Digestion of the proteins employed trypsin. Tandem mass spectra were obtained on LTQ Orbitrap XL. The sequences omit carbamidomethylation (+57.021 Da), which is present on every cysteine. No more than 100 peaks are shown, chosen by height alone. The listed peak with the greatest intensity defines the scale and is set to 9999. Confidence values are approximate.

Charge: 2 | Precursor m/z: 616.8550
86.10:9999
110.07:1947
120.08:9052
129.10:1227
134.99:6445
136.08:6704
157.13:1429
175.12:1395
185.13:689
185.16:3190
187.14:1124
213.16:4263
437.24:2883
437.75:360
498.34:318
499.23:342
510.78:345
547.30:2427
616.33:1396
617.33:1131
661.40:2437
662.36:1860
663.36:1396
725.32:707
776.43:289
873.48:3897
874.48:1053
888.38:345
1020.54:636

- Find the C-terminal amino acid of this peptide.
  Arginine, i.e. R.

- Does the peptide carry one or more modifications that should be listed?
  No reportable modification.

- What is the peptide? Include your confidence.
  1. VLFPDYPILR | 85%
2. VIFPDYPILR | 10%

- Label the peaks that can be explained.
  86.10 -> imm L/I | 120.08 -> imm F | 136.08 -> imm Y | 175.12 -> y1+ | 185.16 -> a2+ | 213.16 -> b2+ | 437.24 -> y7++ | 437.75 -> y7++ iso1 | 498.34 -> y4+ | 510.78 -> y8++ | 661.40 -> y5+ | 776.43 -> y6+ | 873.48 -> y7+ | 874.48 -> y7+ iso1 | 1020.54 -> y8+